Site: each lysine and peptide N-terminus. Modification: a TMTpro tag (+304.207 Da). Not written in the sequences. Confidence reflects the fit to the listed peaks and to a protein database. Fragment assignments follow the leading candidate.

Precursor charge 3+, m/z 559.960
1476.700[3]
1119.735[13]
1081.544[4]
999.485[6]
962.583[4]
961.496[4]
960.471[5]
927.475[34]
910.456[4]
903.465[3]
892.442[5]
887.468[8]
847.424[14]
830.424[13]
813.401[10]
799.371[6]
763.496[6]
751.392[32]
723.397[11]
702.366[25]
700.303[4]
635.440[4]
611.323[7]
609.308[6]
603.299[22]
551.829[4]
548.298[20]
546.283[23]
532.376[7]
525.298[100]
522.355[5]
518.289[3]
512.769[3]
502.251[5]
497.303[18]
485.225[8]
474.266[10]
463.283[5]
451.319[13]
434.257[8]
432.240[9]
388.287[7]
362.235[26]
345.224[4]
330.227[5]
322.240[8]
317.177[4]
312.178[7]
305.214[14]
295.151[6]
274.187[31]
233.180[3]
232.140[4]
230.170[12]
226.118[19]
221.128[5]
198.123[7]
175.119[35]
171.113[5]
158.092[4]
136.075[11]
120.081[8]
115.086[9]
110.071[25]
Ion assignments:
ion	m/z
b2+	525.298
y1+	175.119
y7+	927.475
b4+	751.392
b1+	362.235
y5+	702.366
imm(H)	110.071
y4+	603.299
PQ internal	226.118
a2+	497.303
cleaved tag	305.214
y6+	830.424
imm(Y)	136.075
a4+	723.397
y6-NH3+	813.401
y3-NH3+	485.225
y2+	312.178
PQ-CO internal	198.123
y2-NH3+	295.151
y3+	502.251
y1-NH3+	158.092
y7-NH3+	910.456
Candidates: {"GYPEPQVTW[Trp->Kynurenin]HR": "90%"}
Modified residues: oxidation to kynurenine on W9; Bonds covered: 9 of 10; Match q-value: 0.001; Protein match: Myosin light chain kinase, smooth muscle (Mylk, Q6PDN3); Position in protein: 58-68; Stretches of unproven order: P3-E4

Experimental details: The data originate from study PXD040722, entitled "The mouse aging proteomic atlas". Derived from Mus musculus. Experimental condition: strain: C57BL/6J; genotype: wild type; mixed in run: ages 6, 15, 24 and 30 months. Digestion: trypsin. The instrument used was Orbitrap Fusion Lumos.